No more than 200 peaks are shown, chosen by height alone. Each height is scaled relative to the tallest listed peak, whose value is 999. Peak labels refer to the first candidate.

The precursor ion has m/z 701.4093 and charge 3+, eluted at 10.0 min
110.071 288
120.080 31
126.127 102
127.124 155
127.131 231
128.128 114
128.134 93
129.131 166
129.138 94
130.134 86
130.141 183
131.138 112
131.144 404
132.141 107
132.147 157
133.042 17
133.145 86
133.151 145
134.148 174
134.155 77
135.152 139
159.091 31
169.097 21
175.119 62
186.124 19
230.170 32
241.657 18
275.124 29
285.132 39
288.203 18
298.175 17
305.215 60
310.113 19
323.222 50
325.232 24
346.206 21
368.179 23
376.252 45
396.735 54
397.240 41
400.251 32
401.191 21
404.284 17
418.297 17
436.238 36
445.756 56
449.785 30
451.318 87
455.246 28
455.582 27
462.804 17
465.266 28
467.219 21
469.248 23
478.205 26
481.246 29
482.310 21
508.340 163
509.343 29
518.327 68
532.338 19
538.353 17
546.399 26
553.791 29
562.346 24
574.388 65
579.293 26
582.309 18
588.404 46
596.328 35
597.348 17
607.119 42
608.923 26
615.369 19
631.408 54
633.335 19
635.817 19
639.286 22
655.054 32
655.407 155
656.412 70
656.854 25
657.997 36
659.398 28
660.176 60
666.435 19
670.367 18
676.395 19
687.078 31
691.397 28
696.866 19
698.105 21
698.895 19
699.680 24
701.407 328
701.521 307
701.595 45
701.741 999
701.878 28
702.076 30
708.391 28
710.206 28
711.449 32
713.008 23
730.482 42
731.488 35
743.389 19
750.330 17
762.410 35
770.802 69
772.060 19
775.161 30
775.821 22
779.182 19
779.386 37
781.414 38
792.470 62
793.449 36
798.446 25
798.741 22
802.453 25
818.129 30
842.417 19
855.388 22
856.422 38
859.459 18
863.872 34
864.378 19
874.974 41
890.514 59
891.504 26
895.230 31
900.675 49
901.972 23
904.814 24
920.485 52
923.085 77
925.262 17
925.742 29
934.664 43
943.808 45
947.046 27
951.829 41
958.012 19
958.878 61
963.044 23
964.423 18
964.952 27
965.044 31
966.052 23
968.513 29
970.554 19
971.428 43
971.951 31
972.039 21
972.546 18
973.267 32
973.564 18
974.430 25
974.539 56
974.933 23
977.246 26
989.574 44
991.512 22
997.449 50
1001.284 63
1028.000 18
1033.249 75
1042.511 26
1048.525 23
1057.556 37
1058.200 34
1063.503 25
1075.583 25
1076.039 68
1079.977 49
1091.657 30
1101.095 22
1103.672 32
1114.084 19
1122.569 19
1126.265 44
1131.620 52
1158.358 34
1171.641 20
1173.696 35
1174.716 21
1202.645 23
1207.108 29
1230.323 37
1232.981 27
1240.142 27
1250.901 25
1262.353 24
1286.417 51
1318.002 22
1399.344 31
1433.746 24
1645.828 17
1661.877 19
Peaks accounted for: 451.318 y1 +K(+304.21); 508.340 y2 +G; 655.407 y3 +F; 792.470 y4 +H; 396.735 y4(2+); 465.266 y5(2+) +H; 518.327 b2 +(+304.21)-NV; 631.408 b3 +L; 730.482 b4 +V; 890.514 b5 +C(+57.02); 989.574 b6 +V; 1173.696 b8 +LA; 701.407 parent(3+); 110.071 imm H; 120.080 imm F; 133.042 imm C(cam); 305.215 tag ion; 126.127 reporter ion; 127.124 reporter ion; 127.131 reporter ion; 128.128 reporter ion; 128.134 reporter ion; 129.131 reporter ion; 129.138 reporter ion; 130.134 reporter ion; 130.141 reporter ion; 131.138 reporter ion; 131.144 reporter ion; 132.141 reporter ion; 132.147 reporter ion; 133.145 reporter ion; 133.151 reporter ion; 134.148 reporter ion; 134.155 reporter ion; 135.152 reporter ion; 397.240 y4(2+)+i; 509.343 y2+i; 656.412 y3+i; 731.488 b4+i
Likeliest peptide: (+304.21)-NVLVC(+57.02)VLAHHFGK(+304.21) (confidence 99%)
PTMs: a TMTpro tag on the N-terminus, carbamidomethylation on C5 and a TMTpro tag on K13; Elemental formula: C84[13C]14H158N22[15N]4O22S; Calculated mass: 2101.2116 Da; Error: -2.6 ppm; Share of listed intensity explained: 42%; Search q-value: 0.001; From protein: Hemoglobin subunit beta (HBB, P68871); Location: 109-121; Species: Homo sapiens; Observed mass: 2101.206 Da

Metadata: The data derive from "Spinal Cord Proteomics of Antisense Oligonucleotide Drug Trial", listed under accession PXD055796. The sample is from Homo sapiens. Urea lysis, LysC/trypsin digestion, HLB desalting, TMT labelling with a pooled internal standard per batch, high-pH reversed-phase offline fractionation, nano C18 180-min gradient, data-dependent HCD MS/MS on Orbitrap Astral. Recorded for this sample: run type: fraction series; material: spinal cord tissue; extract: high-pH reversed-phase peptide fraction; fraction: 57. Digest: trypsin. Run on Orbitrap Astral, fragmented with HCD.